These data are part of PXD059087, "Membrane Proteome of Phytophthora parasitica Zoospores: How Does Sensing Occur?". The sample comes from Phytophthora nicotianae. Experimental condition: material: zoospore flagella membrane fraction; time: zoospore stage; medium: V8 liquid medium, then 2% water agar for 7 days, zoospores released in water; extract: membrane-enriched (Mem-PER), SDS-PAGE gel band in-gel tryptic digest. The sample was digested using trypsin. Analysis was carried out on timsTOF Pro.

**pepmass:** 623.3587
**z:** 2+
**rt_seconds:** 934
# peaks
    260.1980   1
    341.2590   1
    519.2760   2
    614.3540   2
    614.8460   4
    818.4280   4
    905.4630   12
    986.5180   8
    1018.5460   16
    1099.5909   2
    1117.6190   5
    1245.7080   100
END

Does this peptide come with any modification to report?
No.

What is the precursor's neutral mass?
That works out to 1244.703 Da: (m/z − 1.00728) × 2.

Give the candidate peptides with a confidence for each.
KVLSGELSGDLK
P(correct): 99%

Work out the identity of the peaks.
y2 260.1980
b3 341.2590
y5 519.2760
b6 614.3540
p-NH3^2+ 614.8460
y8 818.4280
y9 905.4630
b10 986.5180
y10 1018.5460
y11 1117.6190
p 1245.7080

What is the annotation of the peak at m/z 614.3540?
m/z 614.3540 corresponds to b6, i.e. the first 6 residues (KVLSGE), charge 1+.